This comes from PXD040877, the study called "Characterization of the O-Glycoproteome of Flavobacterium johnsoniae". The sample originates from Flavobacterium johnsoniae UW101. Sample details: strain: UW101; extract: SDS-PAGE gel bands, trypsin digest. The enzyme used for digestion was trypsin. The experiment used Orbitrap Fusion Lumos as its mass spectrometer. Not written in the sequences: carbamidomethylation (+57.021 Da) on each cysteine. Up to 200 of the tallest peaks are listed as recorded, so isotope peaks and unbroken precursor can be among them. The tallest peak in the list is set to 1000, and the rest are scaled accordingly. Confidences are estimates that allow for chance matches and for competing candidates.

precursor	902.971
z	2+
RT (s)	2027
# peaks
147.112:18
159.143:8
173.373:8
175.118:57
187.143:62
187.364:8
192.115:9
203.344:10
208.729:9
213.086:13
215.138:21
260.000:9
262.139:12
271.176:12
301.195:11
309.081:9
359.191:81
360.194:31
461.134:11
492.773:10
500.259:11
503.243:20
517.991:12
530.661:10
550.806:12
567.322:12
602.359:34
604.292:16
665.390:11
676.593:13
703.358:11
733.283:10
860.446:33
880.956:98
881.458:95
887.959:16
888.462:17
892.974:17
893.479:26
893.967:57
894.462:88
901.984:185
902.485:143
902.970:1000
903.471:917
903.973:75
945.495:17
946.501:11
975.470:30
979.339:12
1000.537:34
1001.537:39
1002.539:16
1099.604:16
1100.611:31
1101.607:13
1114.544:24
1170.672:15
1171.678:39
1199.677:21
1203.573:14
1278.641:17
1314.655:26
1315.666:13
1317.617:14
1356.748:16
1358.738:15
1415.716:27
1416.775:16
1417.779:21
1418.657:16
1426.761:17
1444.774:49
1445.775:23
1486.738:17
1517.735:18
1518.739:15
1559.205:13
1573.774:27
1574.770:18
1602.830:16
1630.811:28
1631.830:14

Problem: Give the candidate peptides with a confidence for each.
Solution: TISATSIRDEENTVLR, 0.99

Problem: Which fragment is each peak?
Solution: 175.118 = y1; 187.143 = a2; 215.138 = b2; 271.176 = y2-NH3; 602.359 = y5; 860.446 = y7; 893.967 = parent-H2O^2; 894.462 = parent-NH3^2; 902.970 = parent^2; 903.471 = parent^2 M+1; 903.973 = parent^2 M+2; 945.495 = b9; 946.501 = b9 M+1; 975.470 = y8; 1114.544 = y9-NH3; 1203.573 = b11; 1314.655 = y11-NH3; 1315.666 = y11-NH3 M+1; 1317.617 = b12; 1415.716 = y12-NH3; 1418.657 = b13; 1486.738 = y13-NH3; 1517.735 = b14; 1518.739 = b14 M+1; 1573.774 = y14-NH3; 1574.770 = y14-NH3 M+1; 1602.830 = a15; 1630.811 = b15
Likely co-fragmented peptide: RGLGITVSSEVVTGSPDK/2 at m/z 901.48, with 147.112 = y1; 262.139 = y2; 359.191 = y3; 503.243 = y5; 604.292 = y6; 703.358 = y7; 1000.537 = b10; 1099.604 = b11; 1356.748 = b14